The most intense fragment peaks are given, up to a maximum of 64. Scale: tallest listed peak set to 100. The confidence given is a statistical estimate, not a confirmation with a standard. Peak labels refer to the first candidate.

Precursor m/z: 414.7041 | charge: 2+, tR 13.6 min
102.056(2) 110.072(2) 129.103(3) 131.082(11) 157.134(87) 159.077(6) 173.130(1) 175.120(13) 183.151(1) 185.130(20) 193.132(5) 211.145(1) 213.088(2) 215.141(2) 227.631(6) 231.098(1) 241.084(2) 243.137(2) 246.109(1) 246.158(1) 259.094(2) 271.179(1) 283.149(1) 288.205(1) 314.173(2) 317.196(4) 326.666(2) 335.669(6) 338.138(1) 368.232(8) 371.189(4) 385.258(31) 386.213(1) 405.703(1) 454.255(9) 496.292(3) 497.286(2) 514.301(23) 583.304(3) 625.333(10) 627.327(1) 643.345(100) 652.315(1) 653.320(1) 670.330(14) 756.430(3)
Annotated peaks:
y1: 175.120
y2: 246.158
y3: 317.196
y4: 454.255
y4^2: 227.631
y5: 583.304
y6: 670.330
y6^2: 335.669
y7^2: 371.189
b2: 159.077
b3: 246.109
y5-18^2: 283.149
y6-18: 652.315
y6-18^2: 326.666
a2: 131.082
prec-18^2: 405.703
imm(E): 102.056
imm(H): 110.072
Interpretation: SASEHAAR [almost certain, 99%]
Modified residues: none; Calculated monoisotopic mass: 827.3886 Da; Error: +6.1 ppm; Matched intensity: 22%; Observed mass: 827.394 Da; Residues the ladder does not order: none

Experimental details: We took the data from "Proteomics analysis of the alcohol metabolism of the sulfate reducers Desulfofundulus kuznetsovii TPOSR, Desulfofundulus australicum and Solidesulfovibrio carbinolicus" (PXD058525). For digestion, trypsin was used. For these measurements the instrument was Orbitrap Exploris 480 and fragmentation was done by HCD.